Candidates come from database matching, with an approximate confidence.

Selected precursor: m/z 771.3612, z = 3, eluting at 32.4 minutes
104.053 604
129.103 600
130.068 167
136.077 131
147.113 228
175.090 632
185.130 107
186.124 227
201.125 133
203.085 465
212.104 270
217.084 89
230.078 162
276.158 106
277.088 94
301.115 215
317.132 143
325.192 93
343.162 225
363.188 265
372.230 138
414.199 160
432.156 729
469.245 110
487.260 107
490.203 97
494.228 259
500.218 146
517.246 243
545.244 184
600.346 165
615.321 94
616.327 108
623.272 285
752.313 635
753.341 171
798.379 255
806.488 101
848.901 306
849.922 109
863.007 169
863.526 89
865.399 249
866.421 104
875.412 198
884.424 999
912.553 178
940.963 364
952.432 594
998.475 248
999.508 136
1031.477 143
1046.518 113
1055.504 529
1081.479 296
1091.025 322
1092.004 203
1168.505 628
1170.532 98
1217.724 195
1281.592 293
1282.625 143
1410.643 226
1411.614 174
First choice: MANDIATGKELSESIEEMSEK - 0.99
Mods: none
Monoisotopic mass: 2311.0559 Da
Share of listed intensity explained: 78%
Cleavages seen: 19 of 20
Protein's organism: Methanococcus maripaludis
Observed mass: 2311.062 Da
Stretches of unproven order: G8-K9
Assignments:
ion	m/z
Imm-M	104.053
y1-H2O	129.103
y2-NH3^2	130.068
y1	147.113
a2	175.090
internal-IA	185.130
internal-GK	186.124
internal-LS	201.125
b2	203.085
internal-SE	217.084
internal-ND	230.078
y2	276.158
internal-AND	301.115
b3	317.132
internal-NDI	343.162
y3	363.188
internal-ANDI	414.199
b4	432.156
y4	494.228
a5	517.246
b5	545.244
y5	623.272
y6	752.313
y14^2	798.379
y15^2	848.901
y7	865.399
y16-H2O^2	875.412
y16^2	884.424
y17^2	940.963
y8	952.432
y18^2	998.475
b10	1031.477
y19^2	1055.504
y9	1081.479
y20^2	1091.025
y10	1168.505
y11	1281.592
y12	1410.643

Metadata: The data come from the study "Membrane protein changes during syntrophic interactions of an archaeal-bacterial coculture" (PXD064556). The study covers Nitratidesulfovibrio vulgaris str. Hildenborough and Methanococcus maripaludis S2. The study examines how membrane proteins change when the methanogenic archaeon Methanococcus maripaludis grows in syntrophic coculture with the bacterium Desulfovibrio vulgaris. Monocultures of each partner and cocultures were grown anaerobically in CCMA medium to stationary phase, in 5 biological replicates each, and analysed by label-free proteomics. Experimental condition: treatment: monoculture; material: whole cells; medium: CCMA medium, anaerobic, 37 °C; time: stationary phase. Cleavage enzyme: trypsin. Precursors were fragmented using HCD; instrument: Orbitrap Exploris 480.